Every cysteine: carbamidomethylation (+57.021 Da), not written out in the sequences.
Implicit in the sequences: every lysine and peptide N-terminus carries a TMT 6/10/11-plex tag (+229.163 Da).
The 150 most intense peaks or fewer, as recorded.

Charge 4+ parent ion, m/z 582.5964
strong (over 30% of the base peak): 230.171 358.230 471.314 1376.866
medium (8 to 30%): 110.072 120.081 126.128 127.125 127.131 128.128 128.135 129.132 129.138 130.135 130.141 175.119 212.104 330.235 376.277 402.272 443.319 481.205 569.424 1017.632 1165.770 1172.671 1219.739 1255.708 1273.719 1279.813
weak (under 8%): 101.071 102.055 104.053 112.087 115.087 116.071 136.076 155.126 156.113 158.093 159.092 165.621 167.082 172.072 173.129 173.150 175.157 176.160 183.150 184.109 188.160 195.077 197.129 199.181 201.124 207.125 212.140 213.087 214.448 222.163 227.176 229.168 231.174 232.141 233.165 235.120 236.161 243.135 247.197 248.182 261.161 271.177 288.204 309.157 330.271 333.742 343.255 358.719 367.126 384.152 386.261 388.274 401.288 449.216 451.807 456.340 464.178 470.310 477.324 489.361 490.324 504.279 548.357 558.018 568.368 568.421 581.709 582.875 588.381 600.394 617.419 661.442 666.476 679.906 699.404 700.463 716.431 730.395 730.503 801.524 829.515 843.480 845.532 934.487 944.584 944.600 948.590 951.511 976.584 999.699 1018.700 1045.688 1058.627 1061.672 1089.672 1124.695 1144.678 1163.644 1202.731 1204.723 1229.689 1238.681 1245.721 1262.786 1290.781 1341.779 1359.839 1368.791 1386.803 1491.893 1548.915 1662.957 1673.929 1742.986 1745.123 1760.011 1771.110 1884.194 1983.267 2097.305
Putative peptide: QLPPNGDPNFKLFIIR - very strong
PTMs: only the fixed ones
Elemental formula: C104[13C]8H177N25[15N]2O26
Monoisotopic mass: 2326.3567 Da
Explained intensity: 66%
Bond coverage: 15 of 15
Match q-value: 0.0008
Protein's organism: Homo sapiens
Order taken from the database: none
Fragment annotation: imm Q at 101.07, imm R-NH3 at 112.09, imm F at 120.08, tag reporter at 126.13, tag reporter at 127.13, tag reporter at 127.13, tag reporter at 128.13, tag reporter at 128.14, tag reporter at 129.13, tag reporter at 129.14, tag reporter at 130.14, tag reporter at 130.14, y1-NH3 at 158.09, NG internal at 172.07, y1 at 175.12, PN-CO internal at 184.11, II-CO internal at 199.18, PN internal at 212.10, DP internal at 213.09, II internal at 227.18, tag ion at 230.17, tag ion 13C at 231.17, LF-CO internal at 233.17, LF internal at 261.16, y2-NH3 at 271.18, y2 at 288.20, PPN internal at 309.16, a1 at 330.24, b1 at 358.23, PNGD internal at 384.15, y3 at 401.29, a2 at 443.32, b2 at 471.31, PPNGD internal at 481.21, y4 at 548.36, b3 at 568.37, y5 at 661.44, PNFK internal at 716.43, PNFKL internal at 829.52, b7-NH3 at 934.49, b7 at 951.51, PNFKLF internal at 976.58, y6 at 1018.70, y7 at 1165.77, y8-NH3 at 1262.79, y8 at 1279.81, y9-NH3 at 1359.84, y9 at 1376.87, y10 at 1491.89, y11 at 1548.92, y12 at 1662.96, y13-NH3 at 1742.99, y13 at 1760.01

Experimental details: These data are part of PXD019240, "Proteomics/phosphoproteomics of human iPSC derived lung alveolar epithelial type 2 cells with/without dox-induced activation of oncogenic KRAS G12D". Sample species: Homo sapiens. The sample: strain: iPSC line with NKX2-1 GFP and SFTPC tdTomato reporters; material: iPSC-derived alveolar epithelial type 2 cells; genotype: doxycycline-inducible KRAS G12D in AAVS1; extract: whole proteome; tmt mix: doxycycline vs vehicle. Digestion of the proteins employed trypsin. Mass spectrometer: Q Exactive HF-X. Note that fragments of known charge are reported as if singly charged.